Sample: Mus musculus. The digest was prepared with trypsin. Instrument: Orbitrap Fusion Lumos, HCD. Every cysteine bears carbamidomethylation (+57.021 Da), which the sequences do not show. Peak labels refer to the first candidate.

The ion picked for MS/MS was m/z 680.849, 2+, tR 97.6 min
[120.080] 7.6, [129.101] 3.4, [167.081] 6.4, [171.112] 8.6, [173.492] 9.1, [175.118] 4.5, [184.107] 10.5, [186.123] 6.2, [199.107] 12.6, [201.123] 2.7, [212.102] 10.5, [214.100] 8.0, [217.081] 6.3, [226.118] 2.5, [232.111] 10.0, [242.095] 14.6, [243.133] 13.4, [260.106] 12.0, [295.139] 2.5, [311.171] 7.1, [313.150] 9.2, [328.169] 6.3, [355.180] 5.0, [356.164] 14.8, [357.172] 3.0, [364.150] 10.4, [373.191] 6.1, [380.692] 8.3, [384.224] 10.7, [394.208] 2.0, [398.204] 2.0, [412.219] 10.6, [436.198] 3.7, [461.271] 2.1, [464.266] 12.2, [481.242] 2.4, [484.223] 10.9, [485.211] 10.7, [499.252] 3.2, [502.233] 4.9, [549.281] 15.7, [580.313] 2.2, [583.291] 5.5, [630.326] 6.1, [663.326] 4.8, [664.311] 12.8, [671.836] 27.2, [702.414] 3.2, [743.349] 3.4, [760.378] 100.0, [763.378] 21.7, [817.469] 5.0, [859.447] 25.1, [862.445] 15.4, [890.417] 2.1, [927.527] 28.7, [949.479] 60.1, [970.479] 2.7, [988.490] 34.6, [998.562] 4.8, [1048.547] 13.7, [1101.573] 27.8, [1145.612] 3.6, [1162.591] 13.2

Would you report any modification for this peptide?
None.

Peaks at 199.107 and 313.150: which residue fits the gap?
The distance between the peaks is 114.043, which fits the residue mass of asparagine (N), 114.043.

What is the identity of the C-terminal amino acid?
R (arginine).

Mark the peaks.
a2: 171.11
y1: 175.12
b2: 199.11
b3-H2O: 295.14
internal-PNV: 311.17
b3: 313.15
y6-H2O²⁺: 373.19
a4: 384.22
b4-H2O: 394.21
internal-PNVS: 398.20
b4: 412.22
y3: 436.20
b5-H2O: 481.24
b5: 499.25
y4: 549.28
b6-H2O: 580.31
y11²⁺: 630.33
y5: 664.31
y6: 763.38
y7: 862.45
y8: 949.48
y9: 1048.55
y10: 1162.59

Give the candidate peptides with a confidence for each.
TPNVSVVDLTCR - confident

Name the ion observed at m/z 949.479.
m/z: 949.479 | Ion: y8 | Description: the last 8 residues (SVVDLTCR), charge 1+

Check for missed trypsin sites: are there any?
No site was missed.